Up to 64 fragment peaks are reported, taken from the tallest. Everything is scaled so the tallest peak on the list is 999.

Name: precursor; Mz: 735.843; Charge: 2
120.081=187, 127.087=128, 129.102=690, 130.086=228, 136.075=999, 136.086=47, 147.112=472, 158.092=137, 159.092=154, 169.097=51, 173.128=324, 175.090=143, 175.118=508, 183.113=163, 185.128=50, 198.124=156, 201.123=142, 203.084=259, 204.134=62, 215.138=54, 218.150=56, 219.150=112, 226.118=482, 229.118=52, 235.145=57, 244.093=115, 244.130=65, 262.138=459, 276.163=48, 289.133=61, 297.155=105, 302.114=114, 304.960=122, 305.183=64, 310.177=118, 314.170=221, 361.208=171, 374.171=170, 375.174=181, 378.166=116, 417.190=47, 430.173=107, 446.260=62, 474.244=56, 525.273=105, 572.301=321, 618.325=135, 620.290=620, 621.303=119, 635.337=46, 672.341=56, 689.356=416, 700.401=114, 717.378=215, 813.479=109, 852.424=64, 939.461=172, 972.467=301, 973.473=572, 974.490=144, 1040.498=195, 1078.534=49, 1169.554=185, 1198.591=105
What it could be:
1. AMVETSYPSQTTR | 99%
Formula: C61H99N17O23S | Calculated mass: 1469.6820 Da | Matched intensity: 26% | Backbone bonds with an ion: 8 of 12 | Neutral mass: 1469.671 Da | Residues whose order the peaks leave open: A1-M2, P8-T11
Peak annotations:
mz,ion
175.12,y1
276.16,y2
689.36,y6
852.42,y7
939.46,y8
1040.50,y9
1169.55,y10
203.08,b2
158.09,y1-NH3
672.34,y6-NH3
175.09,a2
136.08,imm Y

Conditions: Material from Mus musculus was analysed. Experimental condition: material: male germ cells; fraction: fraction 1. Protease for the digest: trypsin. Acquisition details: instrument Q Exactive HF, fragmentation HCD.